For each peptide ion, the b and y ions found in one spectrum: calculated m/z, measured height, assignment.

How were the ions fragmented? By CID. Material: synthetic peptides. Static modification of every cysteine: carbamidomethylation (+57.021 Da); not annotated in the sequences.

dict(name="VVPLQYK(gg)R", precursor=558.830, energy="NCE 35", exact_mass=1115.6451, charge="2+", ions=[(918.516, 13, "y6+"), (708.379, 4, "y4+"), (580.320, 3, "y3+"), (537.340, 1, "b5+"), (509.296, 1, "y7++"), (459.761, 100, "y6++"), (199.144, 2, "b2+")])

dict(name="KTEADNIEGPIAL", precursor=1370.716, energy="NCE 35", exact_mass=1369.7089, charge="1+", ions=[(1242.621, 3, "y12+"), (1239.622, 100, "b12+"), (1168.584, 63, "b11+"), (1141.573, 3, "y11+"), (1055.500, 3, "b10+"), (1012.531, 3, "y10+"), (958.448, 23, "b9+"), (941.494, 5, "y9+"), (901.426, 55, "b8+"), (826.467, 9, "y8+"), (772.384, 23, "b7+"), (712.424, 2, "y7+"), (659.299, 4, "b6+"), (599.340, 4, "y6+"), (545.257, 7, "b5+"), (470.297, 2, "y5+"), (413.276, 1, "y4+")])

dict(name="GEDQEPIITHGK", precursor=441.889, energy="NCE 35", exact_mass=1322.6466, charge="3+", ions=[(765.462, 3, "y7+"), (656.252, 1, "b6+"), (569.299, 100, "y10++"), (560.767, 4, "b10++"), (559.199, 1, "b5+"), (555.325, 6, "y5+"), (511.785, 4, "y9++"), (430.157, 19, "b4+"), (383.235, 5, "y7++"), (302.098, 2, "b3+"), (278.166, 2, "y5++"), (187.071, 10, "b2+")])

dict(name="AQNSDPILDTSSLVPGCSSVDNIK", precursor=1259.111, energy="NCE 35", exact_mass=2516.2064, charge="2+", ions=[(1791.879, 2, "y17+"), (1678.795, 3, "y16+"), (1563.768, 3, "y15+"), (1462.721, 2, "y14+"), (1441.717, 25, "b14+"), (1375.689, 3, "y13+"), (1342.649, 5, "b13+"), (1288.657, 2, "y12+"), (1229.564, 1, "b12+"), (1175.573, 15, "y11+"), (1142.532, 1, "b11+"), (1076.504, 100, "y10+"), (1059.025, 3, "y20++"), (979.451, 2, "y9+"), (954.453, 2, "b9+"), (839.426, 2, "b8+"), (726.342, 2, "b7+")])

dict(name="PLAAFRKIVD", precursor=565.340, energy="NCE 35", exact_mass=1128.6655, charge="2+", ions=[(1032.620, 5, "y9+"), (919.536, 55, "y8+"), (897.567, 15, "b8+"), (848.499, 22, "y7+"), (784.483, 12, "b7+"), (777.462, 15, "y6+"), (656.388, 4, "b6+"), (630.393, 7, "y5+"), (516.814, 47, "y9++"), (500.287, 35, "b5+"), (498.821, 100, "b9++"), (474.292, 7, "y4+"), (460.272, 39, "y8++"), (449.287, 72, "b8++"), (424.753, 4, "y7++"), (392.745, 12, "b7++"), (389.235, 1, "y6++"), (353.218, 8, "b4+"), (346.197, 3, "y3+"), (328.698, 1, "b6++"), (282.181, 16, "b3+"), (233.113, 7, "y2+"), (211.144, 16, "b2+")])